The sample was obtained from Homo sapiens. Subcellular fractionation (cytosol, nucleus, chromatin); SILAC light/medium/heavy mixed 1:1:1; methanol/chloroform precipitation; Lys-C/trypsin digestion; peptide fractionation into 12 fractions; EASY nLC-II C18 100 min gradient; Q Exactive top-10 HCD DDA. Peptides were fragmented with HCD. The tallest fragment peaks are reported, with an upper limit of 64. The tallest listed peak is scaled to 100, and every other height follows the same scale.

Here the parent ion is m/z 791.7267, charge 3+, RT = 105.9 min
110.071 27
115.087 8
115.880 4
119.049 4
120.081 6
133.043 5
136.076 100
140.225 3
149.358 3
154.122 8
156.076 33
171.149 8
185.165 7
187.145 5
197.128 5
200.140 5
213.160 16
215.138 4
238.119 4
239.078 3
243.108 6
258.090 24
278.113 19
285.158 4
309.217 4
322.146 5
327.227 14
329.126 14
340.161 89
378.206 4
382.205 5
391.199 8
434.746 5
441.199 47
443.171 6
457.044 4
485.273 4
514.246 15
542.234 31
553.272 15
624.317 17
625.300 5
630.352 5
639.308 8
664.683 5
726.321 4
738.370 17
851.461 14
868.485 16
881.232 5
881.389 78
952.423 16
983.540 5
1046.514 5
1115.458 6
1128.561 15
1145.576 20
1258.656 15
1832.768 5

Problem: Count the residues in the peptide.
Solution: 23 residues in total.

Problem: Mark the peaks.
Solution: y1 (156.08); y2 (243.11); y3 (340.16); y6 (553.27); y9 (881.39); y9++ (441.20); y10 (952.42); b2 (213.16); b9 (868.49); b11 (1145.58); y3-H2O (322.15); b8-NH3 (738.37); b9-NH3 (851.46); b11-NH3 (1128.56); a2 (185.17); int(VP) (197.13); int(PC[+57.0215]) (258.09); int(YN) (278.11); int(APC[+57.0215]) (329.13); int(NIY) (391.20); int(PC[+57.0215]AGG) (443.17); int(PC[+57.0215]AGGV) (542.23); imm(H) (110.07); imm(C(cam)) (133.04); imm(Y) (136.08)

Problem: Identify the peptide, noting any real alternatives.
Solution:
1. IVGNSGLNIYNLYAPC[+57.0215]AGGVPSH	0.99

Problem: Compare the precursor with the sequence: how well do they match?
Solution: Calculated m/z: 791.7267; error: 0.0 ppm.

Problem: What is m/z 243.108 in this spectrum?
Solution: What appears at m/z 243.108 is y2, namely the last 2 residues (SH), charge 1+.

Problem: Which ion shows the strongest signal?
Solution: The peak at m/z 136.076 is the ion imm(Y), which here means the immonium ion of tyrosine.

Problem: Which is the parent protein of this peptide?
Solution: Lysosomal protective protein (CTSA, P10619), residues 266 to 288.